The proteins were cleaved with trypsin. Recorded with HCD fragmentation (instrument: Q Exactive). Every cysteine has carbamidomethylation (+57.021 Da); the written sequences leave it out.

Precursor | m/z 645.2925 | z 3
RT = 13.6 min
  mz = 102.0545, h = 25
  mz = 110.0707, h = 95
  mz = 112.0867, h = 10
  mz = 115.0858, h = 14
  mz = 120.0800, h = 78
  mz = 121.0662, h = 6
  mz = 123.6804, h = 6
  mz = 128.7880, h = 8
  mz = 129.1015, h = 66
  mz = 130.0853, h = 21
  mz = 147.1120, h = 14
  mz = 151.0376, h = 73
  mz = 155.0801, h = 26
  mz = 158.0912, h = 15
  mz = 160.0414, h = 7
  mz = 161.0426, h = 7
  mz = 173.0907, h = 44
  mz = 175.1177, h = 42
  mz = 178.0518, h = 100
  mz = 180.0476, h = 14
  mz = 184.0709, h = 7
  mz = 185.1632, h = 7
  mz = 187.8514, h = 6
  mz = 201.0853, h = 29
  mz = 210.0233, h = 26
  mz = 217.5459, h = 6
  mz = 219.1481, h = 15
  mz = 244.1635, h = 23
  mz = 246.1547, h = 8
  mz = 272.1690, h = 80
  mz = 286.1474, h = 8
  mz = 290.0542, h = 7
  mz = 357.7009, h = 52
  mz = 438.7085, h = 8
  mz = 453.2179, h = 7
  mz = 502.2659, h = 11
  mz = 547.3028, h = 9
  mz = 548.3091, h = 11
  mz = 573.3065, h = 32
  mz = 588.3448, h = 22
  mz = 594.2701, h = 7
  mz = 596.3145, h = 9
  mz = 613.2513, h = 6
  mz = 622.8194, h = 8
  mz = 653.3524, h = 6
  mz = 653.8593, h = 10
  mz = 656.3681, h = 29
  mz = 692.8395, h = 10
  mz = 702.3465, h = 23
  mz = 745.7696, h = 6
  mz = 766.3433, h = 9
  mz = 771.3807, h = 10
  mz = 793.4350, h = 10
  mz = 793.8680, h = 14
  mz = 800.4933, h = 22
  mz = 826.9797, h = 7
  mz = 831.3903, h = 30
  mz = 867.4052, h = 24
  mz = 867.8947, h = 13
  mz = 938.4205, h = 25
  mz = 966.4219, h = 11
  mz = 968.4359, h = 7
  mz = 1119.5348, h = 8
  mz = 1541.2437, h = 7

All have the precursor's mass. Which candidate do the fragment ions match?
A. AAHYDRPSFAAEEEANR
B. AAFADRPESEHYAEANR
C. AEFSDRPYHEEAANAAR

C
b and y ions with a match: 1 for A, 1 for B and 12 for C.

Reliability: 99%
Peak labels:
y1	175.1177
y2	246.1547
y5	502.2659
y6	573.3065
y7	702.3465
y8	831.3903
y9	968.4359
y12++	692.8395
y14++	793.8680
y15++	867.4052
b2	201.0853
b8	966.4219
y1-NH3	158.0912
a2	173.0907
immonium E	102.0545
immonium H	110.0707
immonium R-NH3	112.0867
immonium F	120.0800